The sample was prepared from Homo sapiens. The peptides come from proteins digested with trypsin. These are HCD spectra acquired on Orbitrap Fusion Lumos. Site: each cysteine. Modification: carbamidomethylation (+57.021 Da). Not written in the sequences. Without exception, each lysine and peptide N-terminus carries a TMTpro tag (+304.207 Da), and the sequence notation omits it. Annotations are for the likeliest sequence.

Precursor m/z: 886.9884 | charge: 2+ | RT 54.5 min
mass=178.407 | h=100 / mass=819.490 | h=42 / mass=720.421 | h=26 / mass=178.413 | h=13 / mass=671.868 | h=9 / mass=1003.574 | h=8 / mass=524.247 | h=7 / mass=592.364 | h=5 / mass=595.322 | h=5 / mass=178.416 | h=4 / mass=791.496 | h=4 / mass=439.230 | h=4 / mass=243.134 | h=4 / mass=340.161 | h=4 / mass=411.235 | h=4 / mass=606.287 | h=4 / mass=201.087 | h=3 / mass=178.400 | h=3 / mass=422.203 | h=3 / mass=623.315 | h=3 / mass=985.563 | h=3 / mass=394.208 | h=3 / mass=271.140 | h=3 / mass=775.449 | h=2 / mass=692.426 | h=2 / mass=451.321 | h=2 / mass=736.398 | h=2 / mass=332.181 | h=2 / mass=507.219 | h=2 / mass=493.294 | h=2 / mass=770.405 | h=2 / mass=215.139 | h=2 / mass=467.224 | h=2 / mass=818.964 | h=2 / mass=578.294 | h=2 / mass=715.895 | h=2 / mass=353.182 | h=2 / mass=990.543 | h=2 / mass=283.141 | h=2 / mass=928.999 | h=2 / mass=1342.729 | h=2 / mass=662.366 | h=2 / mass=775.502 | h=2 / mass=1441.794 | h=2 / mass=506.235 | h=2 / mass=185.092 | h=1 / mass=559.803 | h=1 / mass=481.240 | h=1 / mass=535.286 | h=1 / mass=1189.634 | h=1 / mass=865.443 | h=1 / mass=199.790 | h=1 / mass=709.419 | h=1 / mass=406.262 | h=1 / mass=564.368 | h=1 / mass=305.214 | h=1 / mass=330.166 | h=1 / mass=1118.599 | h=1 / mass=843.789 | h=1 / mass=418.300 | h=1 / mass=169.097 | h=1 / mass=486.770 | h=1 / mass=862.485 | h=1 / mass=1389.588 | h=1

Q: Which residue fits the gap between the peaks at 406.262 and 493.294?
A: A gap of 87.032 fits serine (S), residue mass 87.032.

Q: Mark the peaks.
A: 819.490 (b5), 720.421 (b4), 1003.574 (b7), 524.247 (internal PSPANG), 592.364 (b3), 791.496 (a5), 439.230 (internal PANGV), 340.161 (internal PANG), 201.087 (y2-H2O), 985.563 (b7-H2O), 271.140 (internal NGV), 692.426 (a4), 332.181 (y3), 493.294 (b2), 770.405 (y8), 467.224 (internal PSPAN), 353.182 (internal PSPA), 283.141 (internal PAN), 1342.729 (b11), 1441.794 (b12), 406.262 (b1), 564.368 (a3), 305.214 (whole tag)

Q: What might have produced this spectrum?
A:
  TSVQVPSPANGVIEA (confidence 99%)

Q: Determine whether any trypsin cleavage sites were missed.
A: It has none.